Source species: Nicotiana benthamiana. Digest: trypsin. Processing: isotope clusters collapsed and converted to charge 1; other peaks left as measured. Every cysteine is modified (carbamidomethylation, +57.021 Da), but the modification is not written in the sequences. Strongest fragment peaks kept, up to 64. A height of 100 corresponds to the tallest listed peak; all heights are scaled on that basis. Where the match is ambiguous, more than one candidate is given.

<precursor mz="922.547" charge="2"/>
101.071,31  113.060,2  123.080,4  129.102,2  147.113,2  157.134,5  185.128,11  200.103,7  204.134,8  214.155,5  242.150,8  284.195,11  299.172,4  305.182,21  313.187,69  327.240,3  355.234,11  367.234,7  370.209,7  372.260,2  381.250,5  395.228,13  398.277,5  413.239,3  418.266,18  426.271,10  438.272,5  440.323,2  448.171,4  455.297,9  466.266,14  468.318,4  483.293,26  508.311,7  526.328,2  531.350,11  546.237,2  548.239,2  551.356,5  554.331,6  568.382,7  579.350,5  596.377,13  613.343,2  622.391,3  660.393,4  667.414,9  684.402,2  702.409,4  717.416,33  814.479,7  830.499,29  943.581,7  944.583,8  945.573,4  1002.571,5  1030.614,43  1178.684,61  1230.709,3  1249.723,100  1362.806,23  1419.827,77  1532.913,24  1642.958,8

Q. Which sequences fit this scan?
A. LAQLGIAFSIIGEIITGK
Conf.: 99%
Not ruled out: none

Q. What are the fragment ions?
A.
b3 313.19
y10 1030.61
y7 717.42
immonium Q 101.07
y8 830.50
b5 483.29
y3 305.18
y4 418.27
b5-NH3 466.27
b6 596.38
b2 185.13
internal LGI 284.20
internal LGIA 355.23
y5 531.35
b4 426.27
b7 667.41
a5 455.30
internal QL 242.15
y2 204.13
internal AQLG 370.21
internal AQ 200.10
a6 568.38
y9 943.58
b8 814.48
b6-NH3 579.35
a4 398.28
internal QL-CO 214.16
a2 157.13
y6 660.39
internal QLG 299.17
y12-H2O 1230.71
internal IIGE 413.24
y1 147.11
y1-H2O 129.10

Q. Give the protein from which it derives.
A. Photosystem II 22 kDa protein, chloroplastic (PSBS, Q9SMB4, Nicotiana tabacum), residues 210 to 227; the same sequence is also encoded elsewhere (other genes: 4).